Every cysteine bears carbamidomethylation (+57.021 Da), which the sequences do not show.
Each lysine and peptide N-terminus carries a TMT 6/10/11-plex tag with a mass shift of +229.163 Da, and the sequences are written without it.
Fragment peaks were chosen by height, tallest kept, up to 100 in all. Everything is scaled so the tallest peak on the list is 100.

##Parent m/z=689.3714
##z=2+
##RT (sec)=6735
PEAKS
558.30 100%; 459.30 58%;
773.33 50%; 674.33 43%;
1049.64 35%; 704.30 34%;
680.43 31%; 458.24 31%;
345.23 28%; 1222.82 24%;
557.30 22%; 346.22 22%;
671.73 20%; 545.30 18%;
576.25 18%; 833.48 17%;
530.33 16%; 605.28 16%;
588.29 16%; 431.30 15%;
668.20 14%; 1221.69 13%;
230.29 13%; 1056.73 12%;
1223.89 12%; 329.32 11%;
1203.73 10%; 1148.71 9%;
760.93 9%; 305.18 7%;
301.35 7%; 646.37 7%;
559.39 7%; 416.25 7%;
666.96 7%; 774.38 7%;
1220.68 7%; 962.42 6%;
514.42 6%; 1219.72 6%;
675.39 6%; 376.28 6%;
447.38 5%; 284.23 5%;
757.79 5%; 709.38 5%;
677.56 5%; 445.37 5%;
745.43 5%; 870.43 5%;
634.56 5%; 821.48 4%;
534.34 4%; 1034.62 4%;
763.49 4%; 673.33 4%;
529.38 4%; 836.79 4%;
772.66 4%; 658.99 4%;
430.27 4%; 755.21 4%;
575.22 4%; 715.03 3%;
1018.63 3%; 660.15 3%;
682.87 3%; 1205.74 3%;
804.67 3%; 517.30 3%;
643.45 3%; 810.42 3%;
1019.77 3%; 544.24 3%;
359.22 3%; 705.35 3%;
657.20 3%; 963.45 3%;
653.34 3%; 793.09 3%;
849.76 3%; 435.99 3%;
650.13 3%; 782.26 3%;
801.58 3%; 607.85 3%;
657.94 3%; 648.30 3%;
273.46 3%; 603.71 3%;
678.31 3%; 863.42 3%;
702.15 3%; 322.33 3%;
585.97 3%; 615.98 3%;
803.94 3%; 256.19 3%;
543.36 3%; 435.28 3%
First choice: VSEEVPWFR 0.99
Modifications: only the fixed ones | Theoretical neutral mass: 1376.7291 Da | Share of listed intensity explained: 35% | Backbone bonds with an ion: 8 of 8 | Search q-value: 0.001 | Measured neutral mass: 1376.728 Da | Residues the ladder does not order: none
Assignments: 301.35 -> a1 | 305.18 -> y2-17 | 322.33 -> y2 | 329.32 -> b1 | 416.25 -> b2 | 517.30 -> a3 | 545.30 -> b3 | 588.29 -> y4-17 | 605.28 -> y4 | 674.33 -> b4 | 675.39 -> b4 iso1 | 680.43 -> p-18^2 | 704.30 -> y5 | 705.35 -> y5 iso1 | 773.33 -> b5 | 774.38 -> b5 iso1 | 833.48 -> y6 | 870.43 -> b6 | 962.42 -> y7 | 963.45 -> y7 iso1 | 1049.64 -> y8 | 1056.73 -> b7 | 1203.73 -> b8

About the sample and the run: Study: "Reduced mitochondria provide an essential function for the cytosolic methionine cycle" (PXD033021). Species of origin: Paratrimastix pyriformis. Sample details: material: cells; tmt channels: differential centrifugation subcellular fractions (LOPIT). Protein digestion was performed with trypsin. Fragmentation was carried out by CID, with Orbitrap Fusion as the instrument. Low-resolution MS/MS; allow 0.5 m/z on fragment masses.